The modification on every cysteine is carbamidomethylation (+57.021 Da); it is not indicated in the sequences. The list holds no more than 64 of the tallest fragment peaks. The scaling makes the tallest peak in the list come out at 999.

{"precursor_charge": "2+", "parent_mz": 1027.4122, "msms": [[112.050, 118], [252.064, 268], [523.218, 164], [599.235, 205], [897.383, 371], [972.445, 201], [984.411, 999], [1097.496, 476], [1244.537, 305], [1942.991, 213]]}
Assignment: S[+79.9663]IGEDDLM[+15.9949]LSCTLCSEK
Conf.: 90%
Mods: phosphorylation on S1 and oxidation on M8 | Molecular formula: C78H133N20O36PS3 | Calculated mass: 2052.8091 Da | Error: +0.4 ppm | Matched intensity: 76% | Backbone bonds with an ion: 5 of 16 | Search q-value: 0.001 | Measured neutral mass: 2052.810 Da
Annotation: 984.41 y8, 1097.50 y9, 897.38 y7, 1244.54 y10, 599.24 b6-H3PO4, 523.22 y4

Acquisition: Sample from Exaiptasia diaphana. Protease used: trypsin. Note that fragments of known charge are reported as if singly charged.